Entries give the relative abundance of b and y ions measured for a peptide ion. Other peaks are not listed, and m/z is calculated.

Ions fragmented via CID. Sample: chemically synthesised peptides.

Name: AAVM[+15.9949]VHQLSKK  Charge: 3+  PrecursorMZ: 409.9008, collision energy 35
[143.08,10%] b2, [147.11,2%] y1, [242.15,3%] b3,
[362.24,37%] y3, [370.72,3%] y6++, [377.19,5%] b7++,
[389.19,18%] b4, [420.26,11%] y7++, [433.73,2%] b8++,
[475.32,3%] y4, [493.78,21%] y8++, [541.29,3%] b10++,
[543.31,100%] y9++, [578.83,25%] y10++, [603.38,1%] y5

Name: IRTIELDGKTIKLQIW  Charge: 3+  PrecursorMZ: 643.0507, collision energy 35
[186.12,1%] b3++, [205.10,13%] y1, [242.67,4%] b4++,
[270.19,2%] b2, [307.19,1%] b5++, [318.18,12%] y2,
[344.21,3%] y5++, [363.73,2%] b6++, [371.24,2%] b3,
[400.76,3%] y6++, [421.24,3%] b7++, [446.24,1%] y3,
[449.75,1%] b8++, [451.28,2%] y7++, [484.32,22%] b4,
[513.80,7%] b9++, [515.33,6%] y8++, [543.84,66%] y9++,
[559.32,3%] y4, [564.32,17%] b10++, [601.35,5%] y10++,
[613.37,38%] b5, [620.87,20%] b11++, [657.89,11%] y11++,
[684.91,10%] b12++, [687.42,10%] y5, [722.41,2%] y12++,
[726.45,19%] b6, [741.46,25%] b13++, [778.96,4%] y13++,
[800.50,15%] y6, [805.49,53%] b14++, [829.48,5%] y14++,
[841.48,78%] b7, [862.03,100%] b15++, [898.50,17%] b8,
[901.55,30%] y7, [907.53,3%] y15++, [1026.59,10%] b9,
[1240.73,2%] b11

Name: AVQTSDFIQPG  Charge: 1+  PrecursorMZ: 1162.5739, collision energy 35
[602.28,2%] b6, [749.35,15%] b7, [763.36,3%] y7,
[862.43,67%] b8, [864.41,1%] y8, [990.49,100%] b9,
[992.47,2%] y9, [1087.54,3%] b10

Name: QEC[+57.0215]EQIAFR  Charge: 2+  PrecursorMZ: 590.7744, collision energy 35
[175.12,5%] y1, [258.11,5%] b2, [322.19,55%] y2,
[393.22,100%] y3, [418.14,7%] b3, [462.22,13%] y7++,
[506.31,33%] y4, [526.75,2%] y8++, [547.18,5%] b4,
[634.37,20%] y5, [675.24,2%] b5, [763.41,12%] y6,
[788.32,5%] b6, [859.36,5%] b7, [923.44,17%] y7,
[1006.43,3%] b8, [1052.48,1%] y8

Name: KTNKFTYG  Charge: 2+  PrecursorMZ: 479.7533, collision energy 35
[230.15,3%] b2, [236.65,17%] b4++, [239.10,46%] y2,
[310.18,1%] b5++, [340.15,7%] y3, [344.19,9%] b3,
[360.71,5%] b6++, [415.71,6%] y7++, [442.24,67%] b7++,
[472.29,82%] b4, [487.22,3%] y4, [615.31,7%] y5,
[619.36,13%] b5, [720.40,35%] b6, [729.36,35%] y6,
[830.40,100%] y7

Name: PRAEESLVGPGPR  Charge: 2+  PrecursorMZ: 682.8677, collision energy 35
[254.16,25%] b2, [272.17,5%] y2, [325.20,8%] b3,
[329.19,2%] y3, [391.73,3%] y8++, [392.20,3%] b7++,
[426.25,31%] y4, [454.24,28%] b4, [470.25,2%] b9++,
[483.27,45%] y5, [518.77,1%] b10++, [556.29,8%] y11++,
[582.34,26%] y6, [583.28,61%] b5, [595.81,1%] b12++,
[634.34,22%] y12++, [670.32,7%] b6, [695.42,12%] y7,
[782.45,81%] y8, [783.40,54%] b7, [882.47,58%] b8,
[911.49,60%] y9, [939.49,46%] b9, [1036.54,2%] b10,
[1040.54,19%] y10, [1093.56,26%] b11, [1111.57,100%] y11,
[1190.62,7%] b12

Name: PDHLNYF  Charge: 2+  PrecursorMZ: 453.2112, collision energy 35
[166.09,60%] y1, [213.09,1%] b2, [289.14,7%] b5++,
[329.15,61%] y2, [347.17,3%] y5++, [350.15,15%] b3,
[370.67,59%] b6++, [404.68,1%] y6++, [443.19,16%] y3,
[463.23,21%] b4, [556.28,5%] y4, [577.27,74%] b5,
[693.34,2%] y5, [740.34,100%] b6, [808.36,1%] y6

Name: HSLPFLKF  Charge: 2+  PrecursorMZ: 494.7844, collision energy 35
[166.09,44%] y1, [225.10,17%] b2, [277.67,2%] y4++,
[291.66,2%] b5++, [294.18,30%] y2, [326.20,2%] y5++,
[338.18,14%] b3, [348.20,11%] b6++, [382.74,1%] y6++,
[407.27,8%] y3, [412.24,77%] b7++, [426.25,5%] y7++,
[435.24,9%] b4, [554.33,5%] y4, [582.30,24%] b5,
[651.39,20%] y5, [695.39,100%] b6, [764.47,17%] y6,
[823.48,72%] b7, [851.50,14%] y7

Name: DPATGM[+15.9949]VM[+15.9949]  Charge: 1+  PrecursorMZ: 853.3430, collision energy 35
[265.12,3%] y2, [385.17,2%] b4, [412.16,6%] y3,
[442.19,2%] b5, [469.18,16%] y4, [570.23,40%] y5,
[589.23,45%] b6, [641.26,15%] y6, [688.30,100%] b7,
[738.32,13%] y7

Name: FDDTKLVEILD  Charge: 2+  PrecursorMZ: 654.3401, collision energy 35
[247.13,19%] y2, [263.10,4%] b2, [360.21,7%] y3,
[378.13,3%] b3, [410.22,6%] b7++, [474.74,4%] b8++,
[479.18,7%] b4, [489.26,30%] y4, [523.29,36%] y9++,
[531.28,58%] b9++, [580.81,12%] y10++, [588.32,87%] y5,
[607.27,12%] b5, [701.41,4%] y6, [720.36,14%] b6,
[819.42,59%] b7, [829.50,15%] y7, [930.55,5%] y8,
[948.47,30%] b8, [1045.58,10%] y9, [1061.55,100%] b9,
[1160.60,1%] y10, [1174.64,2%] b10

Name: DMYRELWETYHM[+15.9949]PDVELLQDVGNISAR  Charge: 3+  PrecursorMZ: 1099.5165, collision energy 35
[560.32,7%] y5, [566.24,7%] b4, [617.34,23%] y6,
[707.39,3%] y13++, [716.40,60%] y7, [762.83,67%] b11++,
[764.90,7%] y14++, [808.37,13%] b6, [813.43,10%] y15++,
[831.43,30%] y8, [836.35,100%] b12++, [886.95,7%] y16++,
[942.39,63%] b14++, [955.48,27%] y17++, [959.49,60%] y9,
[991.92,17%] b15++, [994.45,17%] b7, [1037.01,10%] y18++,
[1056.45,57%] b16++, [1072.57,97%] y10, [1087.53,17%] y19++,
[1112.99,17%] b17++, [1123.49,23%] b8, [1152.05,10%] y20++,
[1169.53,30%] b18++, [1185.66,30%] y11, [1224.54,23%] b9,
[1233.56,13%] b19++, [1245.09,7%] y21++, [1291.07,47%] b20++,
[1301.63,7%] y22++, [1314.70,23%] y12, [1340.61,27%] b21++,
[1366.16,10%] y23++, [1369.12,10%] b22++, [1387.60,37%] b10,
[1413.77,27%] y13, [1426.14,7%] b23++, [1524.66,27%] b11,
[1525.74,13%] y25++, [1526.20,13%] b25++, [1528.80,7%] y14,
[1561.72,7%] b26++, [1625.85,97%] y15, [1671.69,13%] b12,
[1772.88,7%] y16

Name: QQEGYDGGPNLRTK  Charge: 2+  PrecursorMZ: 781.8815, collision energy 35
[589.30,25%] y11++, [708.83,25%] b13++, [721.28,12%] b6,
[728.44,6%] y6, [842.48,100%] y8, [957.51,12%] y9,
[1177.60,12%] y11

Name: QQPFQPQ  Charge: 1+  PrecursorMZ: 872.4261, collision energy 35
[354.18,13%] b3, [501.25,7%] b4, [519.26,2%] y4,
[629.30,100%] b5, [726.36,8%] b6